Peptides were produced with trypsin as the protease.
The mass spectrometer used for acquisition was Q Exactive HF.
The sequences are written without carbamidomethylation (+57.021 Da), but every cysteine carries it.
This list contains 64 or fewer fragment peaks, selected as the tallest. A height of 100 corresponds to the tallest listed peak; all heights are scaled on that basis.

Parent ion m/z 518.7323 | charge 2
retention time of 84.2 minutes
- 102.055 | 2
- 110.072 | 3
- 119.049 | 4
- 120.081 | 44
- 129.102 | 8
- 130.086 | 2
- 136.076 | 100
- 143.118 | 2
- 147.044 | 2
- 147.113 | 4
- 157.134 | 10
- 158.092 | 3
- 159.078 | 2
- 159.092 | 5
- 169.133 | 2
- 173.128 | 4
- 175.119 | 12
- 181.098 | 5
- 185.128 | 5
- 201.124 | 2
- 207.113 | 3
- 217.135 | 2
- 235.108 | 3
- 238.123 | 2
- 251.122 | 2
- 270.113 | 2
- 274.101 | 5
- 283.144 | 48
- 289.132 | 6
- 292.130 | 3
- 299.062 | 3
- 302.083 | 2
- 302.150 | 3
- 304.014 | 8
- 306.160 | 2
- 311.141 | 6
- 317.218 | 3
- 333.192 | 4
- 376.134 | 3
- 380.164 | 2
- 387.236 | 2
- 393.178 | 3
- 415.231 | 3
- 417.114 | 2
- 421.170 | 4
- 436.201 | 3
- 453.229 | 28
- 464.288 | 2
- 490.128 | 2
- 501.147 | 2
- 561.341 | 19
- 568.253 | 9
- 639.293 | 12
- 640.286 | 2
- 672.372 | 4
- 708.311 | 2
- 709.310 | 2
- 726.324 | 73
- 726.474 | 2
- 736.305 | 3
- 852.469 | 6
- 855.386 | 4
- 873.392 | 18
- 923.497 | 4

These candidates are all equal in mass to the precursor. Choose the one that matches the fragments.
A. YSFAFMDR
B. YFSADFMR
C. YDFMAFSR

Answer B: YFSADFMR. Matched b and y ions per candidate: 4 for A, 8 for B and 2 for C.

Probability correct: 99%
Ion assignments: 120.081 [F immonium]; 136.076 [Y immonium]; 158.092 [y1-NH3]; 159.078 [SA internal]; 175.119 [y1]; 207.113 [FS-CO internal]; 235.108 [FS internal]; 274.101 [SAD internal]; 283.144 [a2]; 289.132 [y2-NH3]; 306.160 [y2]; 311.141 [b2]; 380.164 [b3-H2O]; 421.170 [FSAD internal]; 436.201 [y3-NH3]; 453.229 [y3]; 568.253 [y4]; 639.293 [y5]; 708.311 [y6-H2O]; 726.324 [y6]; 855.386 [y7-H2O]; 873.392 [y7]
Likely interfering peptide: LAYQPFGLK, 2+, precursor 518.80. Ions: 147.113 [y1]; 185.128 [b2]; 317.218 [y3]; 464.288 [y4]; 561.341 [y5]; 923.497 [y8]